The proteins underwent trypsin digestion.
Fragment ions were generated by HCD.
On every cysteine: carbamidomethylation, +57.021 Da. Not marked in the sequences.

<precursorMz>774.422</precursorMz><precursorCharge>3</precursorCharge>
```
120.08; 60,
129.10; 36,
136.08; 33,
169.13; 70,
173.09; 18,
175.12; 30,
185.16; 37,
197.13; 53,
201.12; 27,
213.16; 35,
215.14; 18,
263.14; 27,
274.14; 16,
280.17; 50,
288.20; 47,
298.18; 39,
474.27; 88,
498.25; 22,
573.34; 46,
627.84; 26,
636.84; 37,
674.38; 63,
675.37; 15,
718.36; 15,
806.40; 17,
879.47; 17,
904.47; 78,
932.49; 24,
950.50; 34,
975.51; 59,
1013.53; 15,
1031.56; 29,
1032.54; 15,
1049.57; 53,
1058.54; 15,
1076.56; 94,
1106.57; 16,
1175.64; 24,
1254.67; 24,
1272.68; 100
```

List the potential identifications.
VLTTLGM(+15.99)FAVPVTAETTVGEIR (confidence 0.99)

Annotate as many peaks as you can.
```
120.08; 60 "immonium F",
129.10; 36 "?",
136.08; 33 "?",
169.13; 70 "VP-CO internal",
173.09; 18 "TA internal",
175.12; 30 "y1",
185.16; 37 "a2",
197.13; 53 "VP internal",
201.12; 27 "VT internal",
213.16; 35 "b2",
215.14; 18 "LT internal",
263.14; 27 "?",
274.14; 16 "?",
280.17; 50 "PVT-H2O internal",
288.20; 47 "y2",
298.18; 39 "PVT internal",
474.27; 88 "y4",
498.25; 22 "PVTAE internal",
573.34; 46 "y5",
627.84; 26 "y12-H2O++",
636.84; 37 "y12++",
674.38; 63 "y6",
675.37; 15 "?",
718.36; 15 "?",
806.40; 17 "?",
879.47; 17 "b8",
904.47; 78 "y8",
932.49; 24 "b9-H2O",
950.50; 34 "b9",
975.51; 59 "y9",
1013.53; 15 "?",
1031.56; 29 "b10-H2O",
1032.54; 15 "?",
1049.57; 53 "b10",
1058.54; 15 "y10-H2O",
1076.56; 94 "y10",
1106.57; 16 "?",
1175.64; 24 "y11",
1254.67; 24 "y12-H2O",
1272.68; 100 "y12"
```